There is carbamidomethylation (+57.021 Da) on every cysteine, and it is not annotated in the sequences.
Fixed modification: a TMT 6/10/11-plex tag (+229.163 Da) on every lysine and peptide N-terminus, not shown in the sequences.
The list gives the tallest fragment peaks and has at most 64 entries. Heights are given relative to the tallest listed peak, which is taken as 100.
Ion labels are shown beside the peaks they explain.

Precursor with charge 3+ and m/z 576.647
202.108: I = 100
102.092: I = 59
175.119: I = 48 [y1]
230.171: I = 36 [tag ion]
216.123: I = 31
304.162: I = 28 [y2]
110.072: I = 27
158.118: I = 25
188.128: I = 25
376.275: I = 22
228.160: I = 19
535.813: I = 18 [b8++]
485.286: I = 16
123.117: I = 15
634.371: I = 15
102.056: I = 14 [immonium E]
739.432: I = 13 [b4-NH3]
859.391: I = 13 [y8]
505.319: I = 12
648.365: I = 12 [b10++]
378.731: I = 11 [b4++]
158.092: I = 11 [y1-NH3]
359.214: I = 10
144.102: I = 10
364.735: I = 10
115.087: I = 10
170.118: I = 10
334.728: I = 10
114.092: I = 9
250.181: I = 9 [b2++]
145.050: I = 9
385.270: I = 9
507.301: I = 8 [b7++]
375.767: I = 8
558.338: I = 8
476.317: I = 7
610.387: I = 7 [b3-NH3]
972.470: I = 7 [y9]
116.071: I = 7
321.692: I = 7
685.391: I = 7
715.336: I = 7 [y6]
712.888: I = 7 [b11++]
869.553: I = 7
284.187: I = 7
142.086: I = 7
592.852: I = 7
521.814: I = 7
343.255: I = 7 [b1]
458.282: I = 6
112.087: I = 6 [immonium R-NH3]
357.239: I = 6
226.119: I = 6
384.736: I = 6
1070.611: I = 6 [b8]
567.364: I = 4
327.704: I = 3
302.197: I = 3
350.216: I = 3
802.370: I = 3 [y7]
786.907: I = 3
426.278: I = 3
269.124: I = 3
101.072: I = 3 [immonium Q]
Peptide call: LRQELGSGPQEER
Match probability: 0.99
Lower-ranked matches: nothing close
Formula: C69[13C]4H123N22[15N]O25
Monoisotopic mass: 1726.9165 Da
Protein's organism: Mus musculus

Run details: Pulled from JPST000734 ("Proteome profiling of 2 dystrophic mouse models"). Origin (species): Mus musculus. Conditions of this sample: strain: C57BL/6 background; material: tibialis anterior muscle; health: mixed: healthy and Duchenne muscular dystrophy models; time: 80 weeks of age; multiplexed genotypes: wild type, mdx, mdx52 (3 mice each); fraction: IEF fraction 70. The sample was digested using trypsin. Recorded with HCD fragmentation (instrument: Q Exactive).